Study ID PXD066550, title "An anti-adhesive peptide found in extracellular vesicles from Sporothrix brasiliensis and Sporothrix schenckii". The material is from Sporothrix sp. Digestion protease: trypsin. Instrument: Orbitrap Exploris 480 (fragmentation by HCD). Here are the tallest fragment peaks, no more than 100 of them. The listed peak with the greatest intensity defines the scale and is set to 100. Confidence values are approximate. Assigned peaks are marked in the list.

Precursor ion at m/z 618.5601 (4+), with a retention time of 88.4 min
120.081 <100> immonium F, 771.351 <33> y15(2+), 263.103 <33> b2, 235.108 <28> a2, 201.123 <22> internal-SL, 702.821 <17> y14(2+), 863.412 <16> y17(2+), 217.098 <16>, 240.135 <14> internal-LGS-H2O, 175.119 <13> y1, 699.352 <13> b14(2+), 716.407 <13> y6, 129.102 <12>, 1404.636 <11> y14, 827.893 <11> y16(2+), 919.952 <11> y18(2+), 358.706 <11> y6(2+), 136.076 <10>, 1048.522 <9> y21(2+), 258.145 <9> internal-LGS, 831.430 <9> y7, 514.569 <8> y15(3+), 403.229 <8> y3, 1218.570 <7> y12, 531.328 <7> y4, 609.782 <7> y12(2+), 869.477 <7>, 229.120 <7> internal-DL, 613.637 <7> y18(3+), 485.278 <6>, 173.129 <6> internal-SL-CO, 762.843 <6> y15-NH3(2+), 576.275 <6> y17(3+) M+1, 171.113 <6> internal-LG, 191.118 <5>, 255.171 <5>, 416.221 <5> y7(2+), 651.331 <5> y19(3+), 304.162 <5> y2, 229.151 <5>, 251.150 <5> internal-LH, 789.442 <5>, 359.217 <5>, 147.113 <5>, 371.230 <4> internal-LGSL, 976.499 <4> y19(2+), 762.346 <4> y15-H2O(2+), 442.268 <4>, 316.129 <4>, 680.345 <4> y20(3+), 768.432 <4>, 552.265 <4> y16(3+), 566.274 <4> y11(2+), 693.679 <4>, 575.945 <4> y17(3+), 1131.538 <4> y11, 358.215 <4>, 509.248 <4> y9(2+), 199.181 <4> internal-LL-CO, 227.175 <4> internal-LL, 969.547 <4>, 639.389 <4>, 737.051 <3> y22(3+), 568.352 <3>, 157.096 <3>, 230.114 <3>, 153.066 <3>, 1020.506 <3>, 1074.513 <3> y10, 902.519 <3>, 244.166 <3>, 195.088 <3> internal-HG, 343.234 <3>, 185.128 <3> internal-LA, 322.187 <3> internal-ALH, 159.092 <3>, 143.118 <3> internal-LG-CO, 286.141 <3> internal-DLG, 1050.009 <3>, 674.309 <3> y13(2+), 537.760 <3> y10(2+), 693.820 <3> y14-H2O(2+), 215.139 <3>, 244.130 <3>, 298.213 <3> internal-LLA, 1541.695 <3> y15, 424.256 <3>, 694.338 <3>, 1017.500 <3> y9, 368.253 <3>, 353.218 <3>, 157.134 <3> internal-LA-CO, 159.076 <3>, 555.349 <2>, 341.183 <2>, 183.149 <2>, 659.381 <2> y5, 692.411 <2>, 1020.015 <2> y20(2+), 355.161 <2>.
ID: FDLGSLLALHGESGGGEDGQKVER (high, 99%)
Modified residues: none
Chemical formula: C105H167N31O38
Precursor error: +1.0 ppm
Backbone bonds with an ion: 21 of 23
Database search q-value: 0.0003
Source protein: Small ribosomal subunit protein eS1 (RPS1, A0ABP0AYB4)
Neutral mass: 2470.211 Da